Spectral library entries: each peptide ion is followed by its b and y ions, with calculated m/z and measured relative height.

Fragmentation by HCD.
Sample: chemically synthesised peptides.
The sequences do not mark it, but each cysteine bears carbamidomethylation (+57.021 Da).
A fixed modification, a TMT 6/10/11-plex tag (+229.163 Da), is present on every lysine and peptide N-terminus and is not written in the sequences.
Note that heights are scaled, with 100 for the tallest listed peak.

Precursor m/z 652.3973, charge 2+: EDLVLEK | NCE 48
359.213 : 16 (b1)
376.276 : 19 (y1)
474.240 : 100 (b2)
505.318 : 9 (y2)
587.324 : 33 (b3)
618.402 : 7 (y3)
686.392 : 15 (b4)
717.471 : 2 (y4)
799.476 : 4 (b5)
830.555 : 2 (y5)
928.519 : 1 (b6)

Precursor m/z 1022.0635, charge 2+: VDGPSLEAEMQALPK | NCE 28
329.239 : 11 (b1)
376.276 : 8 (y1)
444.266 : 44 (b2)
473.328 : 100 (y2)
501.287 : 7 (b3)
586.413 : 12 (y3)
598.340 : 1 (b4)
657.450 : 7 (y4)
685.372 : 5 (b5)
785.508 : 4 (y5)
798.456 : 8 (b6)
916.549 : 5 (y6)
927.498 : 13 (b7)
998.536 : 7 (b8)
1045.591 : 3 (y7)
1116.628 : 5 (y8)
1127.578 : 15 (b9)
1245.671 : 3 (y9)
1258.619 : 7 (b10)
1386.677 : 9 (b11)
1457.714 : 16 (b12)
1542.840 : 3 (y12)
1570.798 : 16 (b13)
1599.861 : 7 (y13)
1714.888 : 2 (y14)

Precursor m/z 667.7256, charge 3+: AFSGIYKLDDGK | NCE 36
301.207 : 44 (b1)
376.276 : 16 (y1)
433.297 : 100 (y2)
448.276 : 19 (b2)
535.308 : 16 (b3)
548.324 : 53 (y3)
567.350 : 12 (y6^2+)
592.329 : 19 (b4)
613.371 : 31 (b7^2+)
648.882 : 19 (y7^2+)
663.351 : 25 (y4)
669.913 : 16 (b8^2+)
705.413 : 25 (b5)
727.426 : 53 (b9^2+)
733.935 : 9 (y9^2+)
776.435 : 28 (y5)
777.451 : 38 (y10^2+)
784.940 : 84 (b10^2+)
813.451 : 6 (b11^2+)
850.985 : 34 (y11^2+)
868.477 : 12 (b6)
1133.693 : 6 (y6)
1296.756 : 12 (y7)

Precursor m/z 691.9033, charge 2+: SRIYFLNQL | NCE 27
132.102 : 1 (y1)
260.160 : 13 (y2)
317.202 : 1 (b1)
374.203 : 9 (y3)
448.763 : 5 (b5^2+)
473.303 : 4 (b2)
487.287 : 2 (y4)
505.305 : 10 (b6^2+)
562.327 : 26 (b7^2+)
586.387 : 3 (b3)
626.356 : 100 (b8^2+)
634.356 : 3 (y5)
749.451 : 6 (b4)
896.519 : 4 (b5)
1009.603 : 9 (b6)
1123.646 : 11 (b7)

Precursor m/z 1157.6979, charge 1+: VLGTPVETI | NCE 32
132.102 : 1 (y1)
233.150 : 2 (y2)
329.239 : 50 (b1)
362.192 : 2 (y3)
442.323 : 40 (b2)
499.344 : 41 (b3)
558.313 : 14 (y5)
600.392 : 100 (b4)
659.361 : 2 (y6)
697.445 : 1 (b5)
796.513 : 19 (b6)
829.467 : 2 (y8)
925.556 : 27 (b7)
1026.603 : 12 (b8)

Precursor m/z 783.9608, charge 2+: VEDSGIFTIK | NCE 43
329.239 : 58 (b1)
376.276 : 100 (y1)
458.281 : 33 (b2)
489.360 : 31 (y2)
573.308 : 77 (b3)
590.407 : 26 (y3)
660.340 : 16 (b4)
717.362 : 57 (b5)
737.476 : 26 (y4)
830.446 : 35 (b6)
850.560 : 4 (y5)
907.581 : 6 (y6)
977.514 : 19 (b7)
994.613 : 12 (y7)
1078.562 : 10 (b8)
1109.640 : 3 (y8)
1191.646 : 3 (b9)
1238.683 : 6 (y9)

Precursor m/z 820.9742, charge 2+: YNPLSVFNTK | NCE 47
376.276 : 39 (y1)
393.234 : 100 (b1)
477.323 : 24 (y2)
507.276 : 100 (b2)
591.366 : 16 (y3)
604.329 : 24 (b3)
717.413 : 16 (b4)
738.435 : 14 (y4)
804.445 : 15 (b5)
837.503 : 3 (y5)
903.514 : 2 (b6)
924.535 : 4 (y6)
1037.619 : 1 (y7)

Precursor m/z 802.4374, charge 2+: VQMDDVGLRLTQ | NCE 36
147.076 : 29 (y1)
248.124 : 17 (y2)
329.239 : 63 (b1)
457.297 : 31 (b2)
517.309 : 5 (y4)
588.338 : 10 (b3)
622.337 : 20 (b9^2+)
630.393 : 3 (y5)
687.415 : 9 (y6)
703.365 : 36 (b4)
729.403 : 12 (b11^2+)
786.483 : 100 (y7)
818.392 : 87 (b5)
901.510 : 47 (y8)
917.460 : 23 (b6)
974.481 : 34 (b7)
1016.537 : 10 (y9)
1087.566 : 10 (b8)
1147.578 : 18 (y10)
1275.636 : 23 (y11)

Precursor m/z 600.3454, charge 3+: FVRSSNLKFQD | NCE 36
134.045 : 15 (y1)
262.103 : 44 (y2)
316.708 : 74 (b3^2+)
360.224 : 22 (b4^2+)
377.239 : 56 (b1)
403.740 : 15 (b5^2+)
409.172 : 37 (y3)
460.761 : 67 (b6^2+)
476.307 : 59 (b2)
517.303 : 22 (b7^2+)
695.932 : 48 (b8^2+)
711.899 : 44 (y10^2+)
766.430 : 100 (y4)
769.466 : 22 (b9^2+)
879.514 : 30 (y5)
1033.599 : 22 (b7)
1167.621 : 26 (y8)

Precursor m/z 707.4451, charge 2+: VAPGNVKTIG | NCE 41
329.239 : 100 (b1)
400.276 : 69 (b2)
497.328 : 2 (b3)
507.811 : 2 (y8^2+)
554.350 : 7 (b4)
562.863 : 18 (b7^2+)
613.387 : 12 (b8^2+)
647.429 : 37 (y4)
668.393 : 31 (b5)
669.929 : 2 (b9^2+)
746.497 : 11 (y5)
767.461 : 13 (b6)
860.540 : 6 (y6)
917.562 : 11 (y7)
1014.615 : 54 (y8)
1085.652 : 24 (y9)

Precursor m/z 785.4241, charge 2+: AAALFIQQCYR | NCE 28
175.119 : 51 (y1)
301.207 : 100 (b1)
338.182 : 12 (y2)
372.244 : 78 (b2)
443.282 : 87 (b3)
498.213 : 11 (y3)
556.366 : 83 (b4)
626.271 : 15 (y4)
703.434 : 84 (b5)
754.330 : 26 (y5)
816.518 : 54 (b6)
867.414 : 26 (y6)
944.577 : 26 (b7)
1014.483 : 36 (y7)
1072.635 : 9 (b8)
1127.567 : 29 (y8)
1198.604 : 21 (y9)
1232.666 : 7 (b9)
1269.641 : 31 (y10)
1395.729 : 5 (b10)

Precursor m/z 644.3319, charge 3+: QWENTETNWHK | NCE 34
257.171 : 60 (y2^2+)
350.211 : 17 (y3^2+)
358.229 : 26 (b1)
376.276 : 100 (y1)
407.232 : 7 (y4^2+)
457.756 : 10 (y5^2+)
513.335 : 93 (y2)
522.277 : 1 (y6^2+)
544.308 : 16 (b2)
629.823 : 2 (y8^2+)
673.351 : 24 (b3)
699.414 : 15 (y3)
778.360 : 1 (b10^2+)
787.394 : 21 (b4)
813.457 : 8 (y4)
888.441 : 13 (b5)
914.505 : 6 (y5)
1017.484 : 13 (b6)
1043.547 : 1 (y6)
1118.532 : 6 (b7)
1232.574 : 12 (b8)
1418.654 : 1 (b9)

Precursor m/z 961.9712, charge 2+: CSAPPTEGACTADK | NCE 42
376.276 : 93 (y1)
390.201 : 62 (b1)
476.242 : 5 (y7^2+)
477.233 : 100 (b2)
491.303 : 18 (y2)
548.270 : 72 (b3)
562.340 : 15 (y3)
645.323 : 6 (b4)
663.387 : 13 (y4)
688.340 : 5 (y11^2+)
823.418 : 12 (y5)
843.423 : 4 (b6)
894.455 : 5 (y6)
951.477 : 15 (y7)
972.466 : 2 (b7)
1080.519 : 5 (y8)
1181.567 : 3 (y9)
1278.620 : 7 (y10)
1375.672 : 7 (y11)

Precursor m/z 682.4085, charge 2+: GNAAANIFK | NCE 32
287.192 : 26 (b1)
376.276 : 86 (y1)
401.235 : 42 (b2)
472.272 : 55 (b3)
523.344 : 89 (y2)
543.309 : 74 (b4)
614.346 : 51 (b5)
636.428 : 32 (y3)
728.389 : 100 (b6)
750.471 : 46 (y4)
821.508 : 51 (y5)
841.473 : 73 (b7)
892.545 : 42 (y6)
963.582 : 21 (y7)
988.541 : 40 (b8)
1077.625 : 16 (y8)